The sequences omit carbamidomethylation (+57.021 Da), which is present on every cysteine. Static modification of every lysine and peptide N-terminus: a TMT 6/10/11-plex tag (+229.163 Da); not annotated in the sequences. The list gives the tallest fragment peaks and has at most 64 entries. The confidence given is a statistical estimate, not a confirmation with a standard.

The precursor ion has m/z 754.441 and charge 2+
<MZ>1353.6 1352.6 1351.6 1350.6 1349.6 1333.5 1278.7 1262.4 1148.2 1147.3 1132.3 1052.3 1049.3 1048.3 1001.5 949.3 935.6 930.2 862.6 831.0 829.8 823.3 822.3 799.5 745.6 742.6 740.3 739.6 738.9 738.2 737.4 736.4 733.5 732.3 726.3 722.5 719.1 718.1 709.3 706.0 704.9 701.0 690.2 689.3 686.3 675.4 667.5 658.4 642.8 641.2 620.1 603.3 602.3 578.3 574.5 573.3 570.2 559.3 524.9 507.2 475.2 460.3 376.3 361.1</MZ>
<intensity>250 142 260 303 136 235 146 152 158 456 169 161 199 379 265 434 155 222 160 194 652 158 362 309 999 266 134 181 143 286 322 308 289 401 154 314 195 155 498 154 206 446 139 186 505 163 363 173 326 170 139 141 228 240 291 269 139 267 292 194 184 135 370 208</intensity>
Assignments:
- 376.3: y1 +K
- 507.2: y2 +M
- 578.3: y3 +A
- 709.3: y4 +M
- 822.3: y5 +I
- 935.6: y6 +I
- 573.3: b3 +TQN
- 686.3: b4 +I
- 799.5: b5 +I
- 1001.5: b7 +MA
- 745.6: prec-18^2
- 823.3: y5 isotope
Rank 1: TQNIIMAMK
Confidence in the match: 99%
Alternatives: -
Elemental formula: C60[13C]8H120N14[15N]2O17S2; Calculated mass: 1506.8668 Da; Bonds covered: 6 of 8; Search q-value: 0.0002; Protein match: Protein unc-13 homolog B (UNC13B, O14795); Species: Homo sapiens; Precursor neutral mass: 1506.867 Da

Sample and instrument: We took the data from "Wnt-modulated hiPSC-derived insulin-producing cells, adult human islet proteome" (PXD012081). The sample under study is from Homo sapiens. Conditions of this sample: run type: fraction series; material: hiPSC-derived pancreatic endocrine cells and adult pancreatic islets (mixed in TMT pool); extract: basic pH reversed-phase peptide fraction. Cleavage enzyme: trypsin. Run on Orbitrap Fusion, fragmented with CID. Expect fragment mass errors of up to 0.5 m/z.